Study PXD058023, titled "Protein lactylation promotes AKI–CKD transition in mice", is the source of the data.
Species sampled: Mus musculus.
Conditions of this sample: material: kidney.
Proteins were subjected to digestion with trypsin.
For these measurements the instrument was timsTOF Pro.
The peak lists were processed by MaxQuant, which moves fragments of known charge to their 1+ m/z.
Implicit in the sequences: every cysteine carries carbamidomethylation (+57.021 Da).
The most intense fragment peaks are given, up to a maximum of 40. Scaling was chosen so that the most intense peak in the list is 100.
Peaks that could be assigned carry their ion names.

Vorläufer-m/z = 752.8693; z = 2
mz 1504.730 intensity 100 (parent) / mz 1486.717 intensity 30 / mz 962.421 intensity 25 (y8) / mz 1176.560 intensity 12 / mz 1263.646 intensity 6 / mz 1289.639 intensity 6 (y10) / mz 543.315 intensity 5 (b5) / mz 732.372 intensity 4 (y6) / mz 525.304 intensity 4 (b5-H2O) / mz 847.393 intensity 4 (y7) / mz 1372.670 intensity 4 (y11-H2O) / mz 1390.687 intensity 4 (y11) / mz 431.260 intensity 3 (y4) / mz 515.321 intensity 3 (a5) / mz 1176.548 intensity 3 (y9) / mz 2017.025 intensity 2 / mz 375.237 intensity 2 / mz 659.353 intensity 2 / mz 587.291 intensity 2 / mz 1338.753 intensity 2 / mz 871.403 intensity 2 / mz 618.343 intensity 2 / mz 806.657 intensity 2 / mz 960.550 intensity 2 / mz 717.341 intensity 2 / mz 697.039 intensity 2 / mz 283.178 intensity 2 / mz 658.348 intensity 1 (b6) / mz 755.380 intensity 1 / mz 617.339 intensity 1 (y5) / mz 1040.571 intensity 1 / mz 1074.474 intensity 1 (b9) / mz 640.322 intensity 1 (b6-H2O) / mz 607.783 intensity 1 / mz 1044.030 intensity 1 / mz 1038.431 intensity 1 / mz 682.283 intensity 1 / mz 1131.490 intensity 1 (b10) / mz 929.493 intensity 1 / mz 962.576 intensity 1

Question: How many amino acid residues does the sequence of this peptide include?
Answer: Length: 13 residues.

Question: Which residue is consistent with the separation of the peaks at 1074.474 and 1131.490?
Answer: Difference 57.016, in line with glycine (G) (residue mass 57.021).

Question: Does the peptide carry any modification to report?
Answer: Yes. What should be reported: hydroxyisobutyrylation on K5.

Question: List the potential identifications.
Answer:
1. GGTLK(hib)DDDWGNIK: 0.90

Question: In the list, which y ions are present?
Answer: y4, y5, y6, y7, y8, y9, y10 and y11.

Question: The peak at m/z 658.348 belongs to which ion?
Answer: The peak at m/z 658.348 is assigned to b6, which represents the first 6 residues (GGTLKD), charge 1+.